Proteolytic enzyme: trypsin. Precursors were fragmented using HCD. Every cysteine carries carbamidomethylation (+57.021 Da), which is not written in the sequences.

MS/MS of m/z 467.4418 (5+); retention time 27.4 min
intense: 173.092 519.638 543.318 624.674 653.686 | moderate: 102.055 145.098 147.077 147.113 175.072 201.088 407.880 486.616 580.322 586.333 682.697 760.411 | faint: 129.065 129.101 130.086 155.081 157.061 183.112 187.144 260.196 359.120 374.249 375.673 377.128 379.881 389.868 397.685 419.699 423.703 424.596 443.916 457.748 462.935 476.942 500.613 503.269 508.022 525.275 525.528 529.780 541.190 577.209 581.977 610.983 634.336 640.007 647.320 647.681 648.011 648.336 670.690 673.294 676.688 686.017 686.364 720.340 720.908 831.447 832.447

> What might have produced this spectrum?
AESSSDEAVADTSRRVGGALARK
Assignment confidence: 0.99

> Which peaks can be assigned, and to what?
{"y1": 147.113, "y3": 374.249, "y12^3+": 424.596, "y13^3+": 462.935, "y14^3+": 486.616, "y15^3+": 519.638, "y16^3+": 543.318, "y17^3+": 586.333, "y18^3+": 624.674, "y19^3+": 653.686, "y20^3+": 682.697, "b2": 201.088, "b6": 577.209, "y1-H2O": 129.101, "y1-NH3": 130.086, "y14-NH3^2+": 720.908, "a2": 173.092, "internal-GA": 129.065, "internal-SS-CO": 147.077, "internal-SS-H2O": 157.061, "internal-SS": 175.072, "Imm-E": 102.055}

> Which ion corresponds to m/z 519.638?
m/z: 519.638 | Ion: y15^3+ | Description: the last 15 residues (VADTSRRVGGALARK), charge 3+

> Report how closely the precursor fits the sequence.
From the calculated m/z, 467.4419, an error of -0.2 ppm follows.